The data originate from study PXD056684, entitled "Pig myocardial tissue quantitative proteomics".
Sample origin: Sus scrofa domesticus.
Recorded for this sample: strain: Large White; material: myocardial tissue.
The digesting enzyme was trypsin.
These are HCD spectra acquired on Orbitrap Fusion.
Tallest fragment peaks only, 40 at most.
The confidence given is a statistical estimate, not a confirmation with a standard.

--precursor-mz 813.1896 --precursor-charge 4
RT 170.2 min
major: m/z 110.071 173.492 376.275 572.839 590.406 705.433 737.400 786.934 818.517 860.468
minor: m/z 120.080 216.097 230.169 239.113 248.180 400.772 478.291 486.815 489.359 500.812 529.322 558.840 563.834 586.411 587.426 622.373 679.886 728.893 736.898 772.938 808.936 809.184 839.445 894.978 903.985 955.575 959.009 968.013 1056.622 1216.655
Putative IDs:
* [TMT6plex]-K[TMT6plex]VNAEGSVDDVFSQVC[Carbamidomethyl]THLDTLK[TMT6plex]: 99%
Mods: a TMT 6/10/11-plex tag on the N-terminus, a TMT 6/10/11-plex tag on K1, carbamidomethylation on C16 and a TMT 6/10/11-plex tag on K23; Elemental formula: C133[13C]12H236N33[15N]3O45S; Theoretical neutral mass: 3248.7320 Da; Precursor error: -0.8 ppm; Explained intensity: 88%; Bonds covered: 20 of 22; Residues whose order the peaks leave open: V2-N3, A4-E5
Explained peaks: y1 at 376.275, y2 at 489.359, y3 at 590.406, y4 at 705.433, y5 at 818.517, y6 at 955.575, y6 2+ at 478.291, y7 at 1056.622, y8 at 1216.655, y12 2+ at 839.445, b1 at 587.426, b3 2+ at 400.772, b5 2+ at 500.812, b6 2+ at 529.322, b7 2+ at 572.839, b8 2+ at 622.373, b9 2+ at 679.886, b10 2+ at 737.400, b11 2+ at 786.934, b12 2+ at 860.468, b13 2+ at 903.985, b14 2+ at 968.013, b7-H2O 2+ at 563.834, b10-NH3 2+ at 728.893, b13-H2O 2+ at 894.978, b14-H2O 2+ at 959.009, precursor-NH3 4+ at 808.936, int. SQ at 216.097, int. TH at 239.113, Imm-H at 110.071, Imm-F at 120.080, intact tag at 230.169, precursor-NH3 4+ iso1 at 809.184